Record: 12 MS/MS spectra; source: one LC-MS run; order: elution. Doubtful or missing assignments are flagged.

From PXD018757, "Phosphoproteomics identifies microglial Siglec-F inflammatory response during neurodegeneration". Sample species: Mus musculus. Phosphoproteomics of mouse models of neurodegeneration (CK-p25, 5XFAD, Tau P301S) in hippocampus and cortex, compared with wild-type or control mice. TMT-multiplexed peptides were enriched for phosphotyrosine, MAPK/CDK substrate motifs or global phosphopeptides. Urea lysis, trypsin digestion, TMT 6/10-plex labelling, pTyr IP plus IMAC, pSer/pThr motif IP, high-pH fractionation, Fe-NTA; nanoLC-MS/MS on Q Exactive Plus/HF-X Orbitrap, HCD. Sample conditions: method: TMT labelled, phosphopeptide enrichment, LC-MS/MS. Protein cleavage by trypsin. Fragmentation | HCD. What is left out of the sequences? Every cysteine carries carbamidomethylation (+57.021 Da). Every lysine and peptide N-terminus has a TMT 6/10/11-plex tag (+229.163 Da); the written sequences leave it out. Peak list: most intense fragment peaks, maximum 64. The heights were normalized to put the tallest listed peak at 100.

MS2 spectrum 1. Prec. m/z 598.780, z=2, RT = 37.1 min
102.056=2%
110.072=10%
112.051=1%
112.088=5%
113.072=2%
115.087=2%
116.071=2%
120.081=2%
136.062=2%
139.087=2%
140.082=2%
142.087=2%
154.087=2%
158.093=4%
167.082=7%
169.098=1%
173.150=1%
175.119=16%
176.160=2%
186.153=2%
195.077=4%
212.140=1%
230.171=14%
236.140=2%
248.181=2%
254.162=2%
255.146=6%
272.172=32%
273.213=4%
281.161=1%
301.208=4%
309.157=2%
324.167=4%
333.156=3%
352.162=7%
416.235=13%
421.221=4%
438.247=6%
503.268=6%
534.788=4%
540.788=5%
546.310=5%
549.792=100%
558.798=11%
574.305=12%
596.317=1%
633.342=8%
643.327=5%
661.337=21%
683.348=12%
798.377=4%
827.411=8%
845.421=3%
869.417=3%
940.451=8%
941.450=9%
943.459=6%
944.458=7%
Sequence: ADSASPS[+79.9663]PR (firm)
Assignments: 175.119 -> y1; 272.172 -> y2; 301.208 -> b1; 416.235 -> b2; 503.268 -> b3; 574.305 -> b4; 661.337 -> b5; 158.093 -> y1-17; 254.162 -> y2-18; 255.146 -> y2-17; 438.247 -> y4-98; 596.317 -> y6-98; 683.348 -> y7-98; 798.377 -> y8-98; 643.327 -> b5-18; 827.411 -> b7-98; 273.213 -> a1; 546.310 -> a4; 633.342 -> a5; 549.792 -> p-98(2+); 112.088 -> Imm-R-17; 230.171 -> intact tag

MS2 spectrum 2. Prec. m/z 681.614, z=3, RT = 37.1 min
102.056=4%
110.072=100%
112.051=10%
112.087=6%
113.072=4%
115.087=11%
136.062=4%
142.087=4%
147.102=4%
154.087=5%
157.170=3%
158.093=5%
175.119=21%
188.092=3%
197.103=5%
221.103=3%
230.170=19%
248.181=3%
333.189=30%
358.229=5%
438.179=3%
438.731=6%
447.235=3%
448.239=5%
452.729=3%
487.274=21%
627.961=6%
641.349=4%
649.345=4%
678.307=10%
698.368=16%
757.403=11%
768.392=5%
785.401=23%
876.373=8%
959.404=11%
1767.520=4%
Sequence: QEPGGSHM[+15.9949]S[+79.9663]ETEDTGR (good); or QEPGGS[+79.9663]HM[+15.9949]SETEDTGR (speculative)
The peaks do not settle the modification site.
Assignments for the first candidate: 175.119 -> y1; 333.189 -> y3; 678.307 -> y6; 358.229 -> b1; 487.274 -> b2; 641.349 -> b4; 698.368 -> b5; 785.401 -> b6; 158.093 -> y1-17; 876.373 -> y8-98; 452.729 -> b7-18(2+); 757.403 -> a6; 102.056 -> Imm-E; 110.072 -> Imm-H; 112.087 -> Imm-R-17; 230.170 -> intact tag

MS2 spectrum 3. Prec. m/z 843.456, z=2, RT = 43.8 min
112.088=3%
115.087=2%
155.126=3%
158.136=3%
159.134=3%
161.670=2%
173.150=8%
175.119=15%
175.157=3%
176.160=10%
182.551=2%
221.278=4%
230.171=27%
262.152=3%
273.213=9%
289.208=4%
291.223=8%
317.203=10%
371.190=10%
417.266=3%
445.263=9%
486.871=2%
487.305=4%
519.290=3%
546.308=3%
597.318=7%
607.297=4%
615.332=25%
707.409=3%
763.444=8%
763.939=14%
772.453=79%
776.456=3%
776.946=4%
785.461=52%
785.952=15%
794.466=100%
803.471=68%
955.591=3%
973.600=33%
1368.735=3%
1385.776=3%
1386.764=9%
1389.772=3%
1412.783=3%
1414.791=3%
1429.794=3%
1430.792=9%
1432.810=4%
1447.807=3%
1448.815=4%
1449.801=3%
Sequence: SQTS[+79.9663]PKGSLSR (firm)
Assignments: 175.119 -> y1; 262.152 -> y2; 519.290 -> y5; 973.600 -> y7; 487.305 -> y7(2+); 317.203 -> b1; 445.263 -> b2; 546.308 -> b3; 955.591 -> y7-18; 615.332 -> b4-98; 707.409 -> b10-98(2+); 289.208 -> a1; 417.266 -> a2; 794.466 -> p-98(2+); 112.088 -> Imm-R-17; 230.171 -> intact tag

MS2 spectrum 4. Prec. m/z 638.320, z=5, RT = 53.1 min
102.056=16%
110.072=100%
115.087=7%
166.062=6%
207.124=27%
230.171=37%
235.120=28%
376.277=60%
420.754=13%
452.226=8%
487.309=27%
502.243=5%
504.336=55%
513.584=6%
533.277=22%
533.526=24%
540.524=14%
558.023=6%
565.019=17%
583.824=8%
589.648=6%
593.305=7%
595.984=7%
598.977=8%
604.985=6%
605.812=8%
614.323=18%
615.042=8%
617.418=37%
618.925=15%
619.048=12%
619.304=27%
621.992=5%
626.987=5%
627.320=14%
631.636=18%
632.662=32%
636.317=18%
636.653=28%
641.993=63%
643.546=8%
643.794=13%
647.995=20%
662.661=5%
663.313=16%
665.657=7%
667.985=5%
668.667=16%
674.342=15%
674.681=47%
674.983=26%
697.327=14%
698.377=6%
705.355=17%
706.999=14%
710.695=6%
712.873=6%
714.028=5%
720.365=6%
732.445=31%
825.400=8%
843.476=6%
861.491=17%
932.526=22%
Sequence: RRTQS[+79.9663]SGQDGRPQEEPHAEDLQK (fair); or RRT[+79.9663]QSSGQDGRPQEEPHAEDLQK (speculative); or RRTQSS[+79.9663]GQDGRPQEEPHAEDLQK (speculative)
The peaks do not settle the modification site.
Assignments for the first candidate: 376.277 -> y1; 504.336 -> y2; 617.418 -> y3; 732.445 -> y4; 861.491 -> y5; 932.526 -> y6; 583.824 -> y8(2+); 712.873 -> y10(2+); 663.313 -> b9(2+); 513.584 -> b11(3+); 631.636 -> b14(3+); 706.999 -> b16(3+); 487.309 -> y2-17; 843.476 -> y5-18; 420.754 -> b5-98(2+); 614.323 -> b9-98(2+); 102.056 -> Imm-E; 110.072 -> Imm-H; 230.171 -> intact tag

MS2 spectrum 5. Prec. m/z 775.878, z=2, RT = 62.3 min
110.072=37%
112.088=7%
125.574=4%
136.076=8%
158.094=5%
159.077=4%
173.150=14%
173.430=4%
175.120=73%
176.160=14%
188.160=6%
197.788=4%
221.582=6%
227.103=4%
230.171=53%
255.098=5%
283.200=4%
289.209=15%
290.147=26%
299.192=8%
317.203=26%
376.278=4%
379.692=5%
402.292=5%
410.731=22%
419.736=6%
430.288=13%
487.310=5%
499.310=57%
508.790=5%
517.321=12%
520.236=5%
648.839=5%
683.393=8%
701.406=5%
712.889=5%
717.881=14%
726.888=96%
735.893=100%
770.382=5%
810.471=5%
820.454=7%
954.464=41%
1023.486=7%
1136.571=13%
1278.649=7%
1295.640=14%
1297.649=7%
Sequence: SLS[+79.9663]PSHLTEDR (good); or SLSPS[+79.9663]HLTEDR (speculative)
The peaks do not settle the modification site.
Assignments for the first candidate: 175.120 -> y1; 290.147 -> y2; 520.236 -> y4; 770.382 -> y6; 954.464 -> y8; 317.203 -> b1; 430.288 -> b2; 158.094 -> y1-17; 1023.486 -> y9-98; 1136.571 -> y10-98; 499.310 -> b3-98; 683.393 -> b5-98; 820.454 -> b6-98; 410.731 -> b6-98(2+); 1278.649 -> b10-98; 289.209 -> a1; 402.292 -> a2; 726.888 -> p-98(2+); 110.072 -> Imm-H; 112.088 -> Imm-R-17; 230.171 -> intact tag

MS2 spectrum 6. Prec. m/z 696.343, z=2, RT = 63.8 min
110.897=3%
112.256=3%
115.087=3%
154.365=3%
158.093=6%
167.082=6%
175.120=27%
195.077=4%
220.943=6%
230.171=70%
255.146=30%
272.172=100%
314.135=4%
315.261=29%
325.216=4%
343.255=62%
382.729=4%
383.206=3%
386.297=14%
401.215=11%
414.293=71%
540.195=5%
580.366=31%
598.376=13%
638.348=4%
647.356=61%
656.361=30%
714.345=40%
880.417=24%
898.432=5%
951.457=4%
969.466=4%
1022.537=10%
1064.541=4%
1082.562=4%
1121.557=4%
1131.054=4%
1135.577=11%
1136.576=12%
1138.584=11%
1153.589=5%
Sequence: LAPS[+79.9663]PSEEPR (good); or LAPSPS[+79.9663]EEPR (speculative)
The peaks do not settle the modification site.
Assignments for the first candidate: 175.120 -> y1; 272.172 -> y2; 401.215 -> y3; 714.345 -> y6; 343.255 -> b1; 414.293 -> b2; 158.093 -> y1-17; 255.146 -> y2-17; 383.206 -> y3-18; 880.417 -> y8-98; 951.457 -> y9-98; 580.366 -> b4-98; 1022.537 -> b8-98; 315.261 -> a1; 386.297 -> a2; 647.356 -> p-98(2+); 314.135 -> int. PSE; 230.171 -> intact tag

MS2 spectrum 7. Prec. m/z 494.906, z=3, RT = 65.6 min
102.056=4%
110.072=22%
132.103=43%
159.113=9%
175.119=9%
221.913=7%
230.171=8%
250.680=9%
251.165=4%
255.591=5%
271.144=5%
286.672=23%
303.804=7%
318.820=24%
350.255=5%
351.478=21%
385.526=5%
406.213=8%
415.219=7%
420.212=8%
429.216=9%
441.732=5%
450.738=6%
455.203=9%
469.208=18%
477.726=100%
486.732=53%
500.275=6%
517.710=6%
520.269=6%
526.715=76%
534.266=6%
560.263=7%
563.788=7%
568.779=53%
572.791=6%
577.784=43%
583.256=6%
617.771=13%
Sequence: S[+79.9663]RSCHDLSVL (tentative); or SRS[+79.9663]CHDLSVL (tentative)
The peaks do not settle the modification site.
Assignments for the first candidate: 132.103 -> y1; 469.208 -> b5(2+); 526.715 -> b6(2+); 583.256 -> b7(2+); 420.212 -> b5-98(2+); 477.726 -> b6-98(2+); 517.710 -> b6-18(2+); 534.266 -> b7-98(2+); 577.784 -> b8-98(2+); 617.771 -> b8-18(2+); 415.219 -> int. DLSV; 110.072 -> Imm-H; 230.171 -> intact tag

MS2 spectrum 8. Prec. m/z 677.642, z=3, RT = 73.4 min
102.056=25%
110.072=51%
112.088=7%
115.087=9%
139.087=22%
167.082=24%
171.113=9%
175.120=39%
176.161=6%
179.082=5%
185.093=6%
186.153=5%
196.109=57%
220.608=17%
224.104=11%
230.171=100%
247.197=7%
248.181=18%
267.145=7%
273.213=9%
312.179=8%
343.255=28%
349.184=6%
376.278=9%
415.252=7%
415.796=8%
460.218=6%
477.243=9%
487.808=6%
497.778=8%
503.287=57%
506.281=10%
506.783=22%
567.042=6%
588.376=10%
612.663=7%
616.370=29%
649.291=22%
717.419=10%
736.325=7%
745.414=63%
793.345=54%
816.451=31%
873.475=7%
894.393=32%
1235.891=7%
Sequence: ICLEAGS[+79.9663]PTGSGDQSSR (firm)
Assignments: 175.120 -> y1; 349.184 -> y3; 477.243 -> y4; 649.291 -> y6; 736.325 -> y7; 793.345 -> y8; 894.393 -> y9; 343.255 -> b1; 503.287 -> b2; 616.370 -> b3; 745.414 -> b4; 816.451 -> b5; 873.475 -> b6; 460.218 -> y4-17; 588.376 -> a3; 717.419 -> a4; 102.056 -> Imm-E; 112.088 -> Imm-R-17; 230.171 -> intact tag

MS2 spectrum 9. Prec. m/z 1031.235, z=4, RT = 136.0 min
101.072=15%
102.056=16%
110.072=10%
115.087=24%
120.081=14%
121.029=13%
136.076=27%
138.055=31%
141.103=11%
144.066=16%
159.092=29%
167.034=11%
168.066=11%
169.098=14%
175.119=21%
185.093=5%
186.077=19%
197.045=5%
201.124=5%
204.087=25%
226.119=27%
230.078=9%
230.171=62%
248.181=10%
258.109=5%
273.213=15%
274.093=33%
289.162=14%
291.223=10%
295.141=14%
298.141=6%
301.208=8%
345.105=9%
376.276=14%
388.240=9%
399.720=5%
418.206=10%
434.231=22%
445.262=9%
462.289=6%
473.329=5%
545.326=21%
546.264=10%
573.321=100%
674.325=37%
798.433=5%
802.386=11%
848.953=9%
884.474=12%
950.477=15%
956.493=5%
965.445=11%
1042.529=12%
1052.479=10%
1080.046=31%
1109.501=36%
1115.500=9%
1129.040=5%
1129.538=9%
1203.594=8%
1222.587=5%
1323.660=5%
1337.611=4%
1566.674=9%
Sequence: ASGQPQS[+79.9663]AAASGDKAFEDWLNDDLGSYQGAQENR (fair); or ASGQPQSAAAS[+79.9663]GDKAFEDWLNDDLGSYQGAQENR (speculative)
The peaks do not settle the modification site.
Assignments for the first candidate: 175.119 -> y1; 289.162 -> y2; 418.206 -> y3; 546.264 -> y4; 674.325 -> y6; 802.386 -> y7; 1052.479 -> y9; 1109.501 -> y10; 1222.587 -> y11; 1337.611 -> y12; 1566.674 -> y14; 301.208 -> b1; 388.240 -> b2; 445.262 -> b3; 573.321 -> b4; 798.433 -> b6; 1129.040 -> b18(2+); 848.953 -> b14-98(2+); 884.474 -> b15-98(2+); 1080.046 -> b18-98(2+); 273.213 -> a1; 545.326 -> a4; 226.119 -> int. QP; 230.078 -> int. ND; 258.109 -> int. QE; 345.105 -> int. NDD; 101.072 -> Imm-Q; 102.056 -> Imm-E; 120.081 -> Imm-F; 136.076 -> Imm-Y; 159.092 -> Imm-W; 230.171 -> intact tag; 1129.538 -> b18(2+)+i

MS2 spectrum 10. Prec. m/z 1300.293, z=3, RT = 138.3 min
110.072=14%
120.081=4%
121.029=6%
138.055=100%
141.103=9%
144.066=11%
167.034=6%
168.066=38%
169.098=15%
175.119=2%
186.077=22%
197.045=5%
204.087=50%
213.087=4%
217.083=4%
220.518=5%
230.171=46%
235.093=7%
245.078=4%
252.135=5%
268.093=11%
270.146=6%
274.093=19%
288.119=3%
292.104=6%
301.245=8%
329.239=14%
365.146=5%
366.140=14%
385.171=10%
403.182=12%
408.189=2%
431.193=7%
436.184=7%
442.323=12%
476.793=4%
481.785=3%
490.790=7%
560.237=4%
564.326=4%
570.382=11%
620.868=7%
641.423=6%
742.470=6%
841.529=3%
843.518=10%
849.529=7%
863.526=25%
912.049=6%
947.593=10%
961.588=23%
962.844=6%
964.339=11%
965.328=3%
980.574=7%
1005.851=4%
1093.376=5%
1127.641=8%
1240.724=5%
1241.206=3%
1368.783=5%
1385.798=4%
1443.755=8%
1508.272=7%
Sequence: VIQATTHFLQKPVPGFEECEDEVTS[+79.9663]DPATD (tentative); or VIQATTHFLQKPVPGFEECEDEVT[+79.9663]SDPATD (speculative)
The peaks do not settle the modification site.
Assignments for the first candidate: 235.093 -> y2; 403.182 -> y4; 329.239 -> b1; 442.323 -> b2; 570.382 -> b3; 641.423 -> b4; 742.470 -> b5; 843.518 -> b6; 980.574 -> b7; 490.790 -> b7(2+); 1127.641 -> b8; 564.326 -> b8(2+); 1240.724 -> b9; 620.868 -> b9(2+); 1368.783 -> b10; 863.526 -> b11(2+); 912.049 -> b12(2+); 961.588 -> b13(2+); 1241.206 -> b18(2+); 217.083 -> y2-18; 288.119 -> y3-18; 385.171 -> y4-18; 481.785 -> b7-18(2+); 301.245 -> a1; 252.135 -> int. PAT-18; 270.146 -> int. PAT; 431.193 -> int. PGFE; 560.237 -> int. PGFEE; 110.072 -> Imm-H; 120.081 -> Imm-F; 230.171 -> intact tag

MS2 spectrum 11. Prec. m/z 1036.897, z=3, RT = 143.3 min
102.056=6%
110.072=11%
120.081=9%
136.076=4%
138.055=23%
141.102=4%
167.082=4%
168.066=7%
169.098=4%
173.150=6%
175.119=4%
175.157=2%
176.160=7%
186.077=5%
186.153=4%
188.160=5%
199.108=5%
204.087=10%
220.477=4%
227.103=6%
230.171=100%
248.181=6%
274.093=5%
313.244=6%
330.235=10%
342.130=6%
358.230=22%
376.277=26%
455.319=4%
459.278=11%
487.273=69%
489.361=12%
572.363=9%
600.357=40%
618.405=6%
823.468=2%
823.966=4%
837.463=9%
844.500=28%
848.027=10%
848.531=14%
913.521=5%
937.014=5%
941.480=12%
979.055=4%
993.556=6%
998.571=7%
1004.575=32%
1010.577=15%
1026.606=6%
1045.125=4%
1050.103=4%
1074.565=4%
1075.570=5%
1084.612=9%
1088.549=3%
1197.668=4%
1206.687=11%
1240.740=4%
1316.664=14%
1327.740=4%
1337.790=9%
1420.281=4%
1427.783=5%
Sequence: QEIPEDFLDKPTLLS[+79.9663]PEELK (firm)
Assignments: 376.277 -> y1; 489.361 -> y2; 618.405 -> y3; 844.500 -> y5; 1084.612 -> y14(2+); 358.230 -> b1; 487.273 -> b2; 600.357 -> b3; 941.480 -> b6; 1088.549 -> b7; 1316.664 -> b9; 837.463 -> b10(2+); 913.521 -> y6-98; 1026.606 -> y7-98; 1240.740 -> y9-98; 1337.790 -> y10-98; 848.027 -> y11-98(2+); 330.235 -> a1; 459.278 -> a2; 572.363 -> a3; 199.108 -> int. PT; 227.103 -> int. PE; 342.130 -> int. PED; 455.319 -> int. KP; 102.056 -> Imm-E; 120.081 -> Imm-F; 230.171 -> intact tag; 848.531 -> y11-98(2+)+i

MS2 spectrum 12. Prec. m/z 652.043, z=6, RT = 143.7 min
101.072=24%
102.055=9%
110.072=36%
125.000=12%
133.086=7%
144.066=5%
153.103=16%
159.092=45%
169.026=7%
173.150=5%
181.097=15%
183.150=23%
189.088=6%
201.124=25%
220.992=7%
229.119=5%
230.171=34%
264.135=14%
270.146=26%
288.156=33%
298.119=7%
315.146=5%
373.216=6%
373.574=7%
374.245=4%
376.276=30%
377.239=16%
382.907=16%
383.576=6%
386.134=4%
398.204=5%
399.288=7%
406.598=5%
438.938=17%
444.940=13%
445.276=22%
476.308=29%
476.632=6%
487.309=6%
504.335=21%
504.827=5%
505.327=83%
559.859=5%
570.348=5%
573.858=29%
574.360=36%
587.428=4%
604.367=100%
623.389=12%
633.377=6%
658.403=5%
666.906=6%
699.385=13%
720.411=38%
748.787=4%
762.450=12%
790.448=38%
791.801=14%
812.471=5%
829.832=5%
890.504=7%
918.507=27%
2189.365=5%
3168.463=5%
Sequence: KPLPDHVSIVEPKDEILPTT[+79.9663]PISEQK (fair); or KPLPDHVSIVEPKDEILPT[+79.9663]TPISEQK (speculative)
The peaks do not settle the modification site.
Assignments for the first candidate: 376.276 -> y1; 504.335 -> y2; 633.377 -> y3; 720.411 -> y4; 587.428 -> b1; 399.288 -> b3(2+); 505.327 -> b5(2+); 573.858 -> b6(2+); 382.907 -> b6(3+); 623.389 -> b7(2+); 666.906 -> b8(2+); 444.940 -> b8(3+); 487.309 -> y2-17; 570.348 -> int. PKD; 699.385 -> int. EPKD; 812.471 -> int. PKDEI; 101.072 -> Imm-Q; 102.055 -> Imm-E; 110.072 -> Imm-H; 230.171 -> intact tag; 574.360 -> b6(2+)+i